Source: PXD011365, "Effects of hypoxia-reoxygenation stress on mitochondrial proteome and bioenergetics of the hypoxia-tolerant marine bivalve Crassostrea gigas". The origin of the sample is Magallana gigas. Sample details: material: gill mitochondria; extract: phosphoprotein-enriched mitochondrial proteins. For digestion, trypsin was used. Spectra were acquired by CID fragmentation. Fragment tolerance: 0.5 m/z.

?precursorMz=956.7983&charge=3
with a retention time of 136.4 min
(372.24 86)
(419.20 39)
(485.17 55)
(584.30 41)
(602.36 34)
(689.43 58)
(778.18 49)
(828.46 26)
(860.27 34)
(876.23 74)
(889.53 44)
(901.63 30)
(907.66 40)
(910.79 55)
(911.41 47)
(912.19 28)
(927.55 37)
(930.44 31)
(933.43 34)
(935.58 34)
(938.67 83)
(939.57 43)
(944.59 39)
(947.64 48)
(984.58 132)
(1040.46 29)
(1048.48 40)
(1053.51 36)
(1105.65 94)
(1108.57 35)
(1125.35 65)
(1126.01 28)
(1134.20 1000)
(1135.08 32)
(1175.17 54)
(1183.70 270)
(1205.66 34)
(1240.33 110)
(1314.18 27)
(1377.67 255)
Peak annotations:
y10	1108.57
y17^2+	984.58
y19^2+ +NQ	1105.65
y20^2+ +G	1134.20
y21^2+ +V	1183.70
y22^2+ +I	1240.33
b5	602.36
b8 +GNQ	901.63
b3-18	372.24
b4-18	485.17
b5-18	584.30
First choice: ELM[Oxidation]IVGNQFSYEDFAPHGISVLEEK (probable, 90%)
Molecular formula: C129H194N30O42S
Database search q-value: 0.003